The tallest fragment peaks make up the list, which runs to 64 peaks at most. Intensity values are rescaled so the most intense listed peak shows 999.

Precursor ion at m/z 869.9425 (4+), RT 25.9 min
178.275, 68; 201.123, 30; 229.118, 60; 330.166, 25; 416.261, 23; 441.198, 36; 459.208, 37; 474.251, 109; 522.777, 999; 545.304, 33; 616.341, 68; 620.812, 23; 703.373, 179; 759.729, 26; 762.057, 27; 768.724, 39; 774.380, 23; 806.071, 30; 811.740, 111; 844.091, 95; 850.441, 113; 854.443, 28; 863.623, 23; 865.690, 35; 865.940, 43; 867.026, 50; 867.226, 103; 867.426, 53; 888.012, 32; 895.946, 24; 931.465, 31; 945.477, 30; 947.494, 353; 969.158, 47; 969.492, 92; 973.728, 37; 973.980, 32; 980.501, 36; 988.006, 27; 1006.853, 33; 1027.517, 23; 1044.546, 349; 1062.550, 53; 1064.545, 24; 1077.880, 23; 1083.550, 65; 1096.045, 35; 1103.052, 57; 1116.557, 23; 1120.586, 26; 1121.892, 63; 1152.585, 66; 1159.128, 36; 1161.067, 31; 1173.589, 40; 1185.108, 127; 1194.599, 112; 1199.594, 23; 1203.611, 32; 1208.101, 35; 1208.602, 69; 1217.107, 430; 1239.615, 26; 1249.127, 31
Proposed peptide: IDTELASHIVDLHM(ox)KRDEAIEPPFSAEQLR
Chance of being right: 99%
Next best: none close
Monoisotopic mass: 3475.7406 Da
Error: +0.1 ppm
Protein: DNA replication licensing factor MCM6 (MCM6, P53091)
Precursor neutral mass: 3475.741 Da
Marked peaks:
a2 201.123
b2 229.118
b3 330.166
y3 416.261
b4-H2O 441.198
b4 459.208
y8 2+ 474.251
y9 2+ 522.777
y4 545.304
y5 616.341
y6 703.373
b20 3+ 768.724
b21 3+ 811.740
b22 3+ 844.091
y7 850.441
p-NH3 4+ 865.690
p-NH3 4+ iso1 865.940
b8 867.426
y24 3+ 945.477
y8 947.494
y25 3+ 969.158
y25 3+ iso1 969.492
b9 980.501
y26 3+ 1006.853
y9-NH3 1027.517
y9 1044.546
y28 3+ 1083.550
b19 2+ 1096.045
y29 3+ 1121.892
b20 2+ 1152.585
y10 1173.589
b11 1194.599
y20 2+ 1199.594
b21-H2O 2+ 1208.101
b21-NH3 2+ 1208.602
b21 2+ 1217.107
y21 2+ 1249.127

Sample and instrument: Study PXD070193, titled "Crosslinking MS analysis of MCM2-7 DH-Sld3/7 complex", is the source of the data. The sample was prepared from Saccharomyces cerevisiae. Experimental condition: run type: fraction series; material: purified MCM2-7 double hexamer-Sld3/Sld7 protein complex; treatment: BS3 crosslinking; dose: 5 mM BS3; extract: tryptic peptides, size exclusion enriched crosslinked peptides; fraction: SEC fraction 6. Protein digestion was performed with trypsin. Measurements were performed with Orbitrap Fusion Lumos as the instrument.